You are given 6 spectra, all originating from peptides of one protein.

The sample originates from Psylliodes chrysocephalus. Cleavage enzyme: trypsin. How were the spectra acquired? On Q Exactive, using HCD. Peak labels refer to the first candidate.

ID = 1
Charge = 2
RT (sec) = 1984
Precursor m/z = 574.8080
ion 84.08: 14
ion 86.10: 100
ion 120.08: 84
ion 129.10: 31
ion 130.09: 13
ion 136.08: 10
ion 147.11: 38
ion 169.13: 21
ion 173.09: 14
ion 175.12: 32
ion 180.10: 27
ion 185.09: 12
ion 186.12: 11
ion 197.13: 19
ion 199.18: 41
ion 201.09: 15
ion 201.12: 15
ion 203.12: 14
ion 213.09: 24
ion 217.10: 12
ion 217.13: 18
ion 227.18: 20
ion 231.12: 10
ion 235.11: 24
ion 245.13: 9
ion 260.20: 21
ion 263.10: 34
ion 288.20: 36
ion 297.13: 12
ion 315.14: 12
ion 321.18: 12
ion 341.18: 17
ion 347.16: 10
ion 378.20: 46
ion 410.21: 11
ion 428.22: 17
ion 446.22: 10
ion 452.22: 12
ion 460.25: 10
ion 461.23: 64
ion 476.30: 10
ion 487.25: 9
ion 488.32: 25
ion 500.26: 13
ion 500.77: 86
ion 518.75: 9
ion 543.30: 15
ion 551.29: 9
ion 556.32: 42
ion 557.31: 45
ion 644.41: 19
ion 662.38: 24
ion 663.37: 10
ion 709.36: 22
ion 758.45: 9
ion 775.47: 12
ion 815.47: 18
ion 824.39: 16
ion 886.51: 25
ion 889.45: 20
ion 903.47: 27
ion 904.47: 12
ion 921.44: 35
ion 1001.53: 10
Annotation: imm L/I (86.10), imm F (120.08), y(1) (175.12), a(2) (235.11), b(2) (263.10), y(2) (288.20), y(4) (488.32), y(6) (644.41), y(7) (758.45), y(8) (815.47), y(9) (886.51), y(10) (1001.53)
Top candidate: FDAGNGVTVIR (0.99)

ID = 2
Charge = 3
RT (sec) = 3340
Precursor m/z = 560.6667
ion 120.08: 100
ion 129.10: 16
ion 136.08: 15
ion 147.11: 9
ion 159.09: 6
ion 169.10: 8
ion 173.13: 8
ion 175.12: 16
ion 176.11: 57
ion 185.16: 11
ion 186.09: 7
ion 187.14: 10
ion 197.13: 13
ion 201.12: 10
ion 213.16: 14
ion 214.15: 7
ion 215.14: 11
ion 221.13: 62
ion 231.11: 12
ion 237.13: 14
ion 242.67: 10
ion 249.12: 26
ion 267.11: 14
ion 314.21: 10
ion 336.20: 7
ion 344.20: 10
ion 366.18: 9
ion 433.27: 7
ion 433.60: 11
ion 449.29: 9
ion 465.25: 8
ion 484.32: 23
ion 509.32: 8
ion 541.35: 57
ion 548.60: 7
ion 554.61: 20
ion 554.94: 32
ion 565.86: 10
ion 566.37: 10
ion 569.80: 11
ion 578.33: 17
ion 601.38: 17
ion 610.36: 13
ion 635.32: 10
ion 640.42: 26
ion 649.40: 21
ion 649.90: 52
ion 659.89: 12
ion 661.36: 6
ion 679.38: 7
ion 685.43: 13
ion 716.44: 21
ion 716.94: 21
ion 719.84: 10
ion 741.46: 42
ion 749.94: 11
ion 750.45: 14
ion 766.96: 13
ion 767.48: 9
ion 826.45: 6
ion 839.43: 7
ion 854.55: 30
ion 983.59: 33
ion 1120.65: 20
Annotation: imm F (120.08), internal TV-CO (173.13), y(1) (175.12), internal IV-CO (185.16), internal TI-CO (187.14), internal TI-H2O (197.13), internal TV (201.12), internal IV (213.16), internal TI (215.14), a(2) (221.13), b(2)-H2O (231.11), internal VH (237.13), y(4)++ (242.67), b(2) (249.12), internal HE (267.11), internal TIV (314.21), internal VVH (336.20), b(3)-H2O (344.20), internal VHE (366.18), internal IVVH (449.29), internal VVHE (465.25), y(4) (484.32), y(5) (541.35), y(11)++ (610.36), y(6) (640.42), y(12)++ (659.89), y(13)++ (716.44), y(13)++ iso1 (716.94), y(7) (741.46), y(14)++ (766.96), b(7) (826.45), y(8) (854.55), y(9) (983.59), y(10) (1120.65)
Top candidate: FTIVVHEITVGPIVR (0.99)

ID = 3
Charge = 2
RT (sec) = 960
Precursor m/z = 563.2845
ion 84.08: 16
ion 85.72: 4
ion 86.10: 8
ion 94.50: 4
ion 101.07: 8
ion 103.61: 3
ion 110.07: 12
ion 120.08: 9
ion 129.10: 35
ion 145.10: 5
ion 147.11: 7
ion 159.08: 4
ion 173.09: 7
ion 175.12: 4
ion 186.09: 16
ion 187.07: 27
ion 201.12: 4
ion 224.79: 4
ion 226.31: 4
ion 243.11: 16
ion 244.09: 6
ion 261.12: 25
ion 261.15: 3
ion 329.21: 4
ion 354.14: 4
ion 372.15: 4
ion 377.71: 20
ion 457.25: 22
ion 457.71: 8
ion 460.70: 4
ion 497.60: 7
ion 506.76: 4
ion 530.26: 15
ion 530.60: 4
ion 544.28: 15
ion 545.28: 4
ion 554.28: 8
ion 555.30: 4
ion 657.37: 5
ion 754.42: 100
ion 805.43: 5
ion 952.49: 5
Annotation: imm L/I (86.10), imm Q (101.07), a(2) (159.08), y(1) (175.12), internal GQ (186.09), b(2) (187.07), internal LS (201.12), b(3) (244.09), b(4)-H2O (354.14), b(4) (372.15), y(7)++ (377.71), y(4) (457.25), y(5) (544.28), parent-H2O++ (554.28), y(6) (657.37), y(7) (754.42)
Top candidate: ADGQPLSPGQR (0.99)

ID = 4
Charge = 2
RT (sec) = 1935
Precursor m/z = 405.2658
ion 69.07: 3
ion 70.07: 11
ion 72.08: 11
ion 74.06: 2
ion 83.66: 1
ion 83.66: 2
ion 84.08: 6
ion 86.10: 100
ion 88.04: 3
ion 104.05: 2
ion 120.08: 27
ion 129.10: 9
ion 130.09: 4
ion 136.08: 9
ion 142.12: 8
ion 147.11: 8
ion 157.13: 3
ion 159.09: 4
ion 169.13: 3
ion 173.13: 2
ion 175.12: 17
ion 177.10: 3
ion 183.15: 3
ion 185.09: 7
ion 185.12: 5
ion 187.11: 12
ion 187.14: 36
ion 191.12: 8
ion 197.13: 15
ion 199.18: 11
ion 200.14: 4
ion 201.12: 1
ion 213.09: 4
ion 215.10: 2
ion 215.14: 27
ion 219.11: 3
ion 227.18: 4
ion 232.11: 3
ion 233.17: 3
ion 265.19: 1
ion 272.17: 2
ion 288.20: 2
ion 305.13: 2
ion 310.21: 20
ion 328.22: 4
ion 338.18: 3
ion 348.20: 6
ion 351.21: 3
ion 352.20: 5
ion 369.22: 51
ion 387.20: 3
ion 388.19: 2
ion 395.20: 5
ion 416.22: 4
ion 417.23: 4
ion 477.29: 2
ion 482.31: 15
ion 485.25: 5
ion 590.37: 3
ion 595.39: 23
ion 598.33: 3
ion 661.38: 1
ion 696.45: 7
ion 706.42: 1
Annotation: imm P (70.07), imm T (74.06), imm L/I (86.10), y(1) (175.12), a(2) (187.14), b(2)-H2O (197.13), internal LI-CO (199.18), b(2) (215.14), internal LI (227.18), y(2) (272.17), b(3)-H2O (310.21), b(3) (328.22), y(3)-H2O (351.21), y(3)-NH3 (352.20), y(3) (369.22), y(4) (482.31), y(5) (595.39), y(6) (696.45)
Top candidate: ITLIPPR (0.99)

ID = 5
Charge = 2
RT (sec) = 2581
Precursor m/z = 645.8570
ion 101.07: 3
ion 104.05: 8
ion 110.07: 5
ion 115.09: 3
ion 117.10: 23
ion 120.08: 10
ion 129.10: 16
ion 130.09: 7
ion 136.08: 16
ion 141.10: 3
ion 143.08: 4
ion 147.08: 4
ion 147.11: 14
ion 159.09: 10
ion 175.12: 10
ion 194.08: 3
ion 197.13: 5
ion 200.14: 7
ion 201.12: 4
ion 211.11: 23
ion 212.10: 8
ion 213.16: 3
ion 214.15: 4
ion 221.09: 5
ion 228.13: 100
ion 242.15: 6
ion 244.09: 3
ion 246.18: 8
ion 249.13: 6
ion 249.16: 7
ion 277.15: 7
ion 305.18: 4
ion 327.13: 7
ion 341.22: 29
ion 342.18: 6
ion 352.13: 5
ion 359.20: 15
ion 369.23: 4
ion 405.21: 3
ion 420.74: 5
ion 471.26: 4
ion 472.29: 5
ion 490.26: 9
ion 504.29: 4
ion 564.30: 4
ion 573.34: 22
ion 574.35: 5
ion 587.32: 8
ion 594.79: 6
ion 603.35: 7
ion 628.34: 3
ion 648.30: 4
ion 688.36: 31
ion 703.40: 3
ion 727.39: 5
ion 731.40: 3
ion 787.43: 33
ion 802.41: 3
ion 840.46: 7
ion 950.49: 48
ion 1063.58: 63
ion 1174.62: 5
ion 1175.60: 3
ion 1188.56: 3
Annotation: imm Q (101.07), imm Y (136.08), y(1) (175.12), a(2) (200.14), b(2)-NH3 (211.11), internal QL-CO (214.15), b(2) (228.13), internal QL (242.15), internal LY-CO (249.16), internal LY (277.15), b(3) (341.22), y(3)-NH3 (342.18), y(3) (359.20), internal QLY (405.21), y(4) (472.29), b(4) (504.29), y(5) (573.34), y(10)-H2O++ (587.32), b(5) (603.35), y(6) (688.36), y(7) (787.43), b(7)-NH3 (802.41), y(8) (950.49), y(9) (1063.58), y(10)-NH3 (1174.62)
Top candidate: VQLYVDTLPSR (0.99)

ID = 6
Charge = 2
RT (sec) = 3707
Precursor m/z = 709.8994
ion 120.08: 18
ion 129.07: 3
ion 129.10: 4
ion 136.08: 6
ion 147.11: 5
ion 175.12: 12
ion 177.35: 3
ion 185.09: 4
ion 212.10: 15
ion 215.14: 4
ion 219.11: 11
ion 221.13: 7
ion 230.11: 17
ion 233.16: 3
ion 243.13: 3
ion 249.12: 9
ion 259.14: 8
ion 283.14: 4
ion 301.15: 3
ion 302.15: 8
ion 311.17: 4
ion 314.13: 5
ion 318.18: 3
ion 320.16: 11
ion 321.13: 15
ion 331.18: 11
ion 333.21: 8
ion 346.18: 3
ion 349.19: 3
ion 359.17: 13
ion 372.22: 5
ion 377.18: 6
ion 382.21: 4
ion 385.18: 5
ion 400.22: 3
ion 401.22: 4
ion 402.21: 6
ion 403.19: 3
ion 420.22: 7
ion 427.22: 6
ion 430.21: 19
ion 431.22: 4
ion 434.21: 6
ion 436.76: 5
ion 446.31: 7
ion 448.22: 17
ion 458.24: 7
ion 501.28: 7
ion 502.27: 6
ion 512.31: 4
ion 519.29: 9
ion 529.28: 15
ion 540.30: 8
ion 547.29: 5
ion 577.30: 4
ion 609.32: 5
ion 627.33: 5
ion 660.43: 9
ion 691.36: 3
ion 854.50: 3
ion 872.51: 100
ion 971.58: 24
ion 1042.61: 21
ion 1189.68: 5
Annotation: imm F (120.08), b(2) (129.07), y(1)-H2O (129.10), y(1) (147.11), b(3)-H2O (212.10), internal TI (215.14), internal FA (219.11), internal TF-CO (221.13), b(3) (230.11), internal TF (249.12), internal ATF-H2O (302.15), internal PDT (314.13), internal FAV (318.18), internal ATF (320.16), y(3) (333.21), a(4) (349.19), b(4)-H2O (359.17), b(4) (377.18), a(5) (420.22), internal PDTI (427.22), b(5)-H2O (430.21), y(8)++ (436.76), b(5) (448.22), a(6) (519.29), b(6)-H2O (529.28), internal PDTIL (540.30), b(6) (547.29), internal PDTILS (627.33), y(6) (660.43), y(8)-H2O (854.50), y(8) (872.51), y(9) (971.58), y(10) (1042.61), y(11) (1189.68)
Top candidate: GATFAVPDTILSVK (0.99)

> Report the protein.
Basement membrane-specific heparan sulfate proteoglycan core protein (PSYICH_LOCUS13547, A0A9P0D2X8).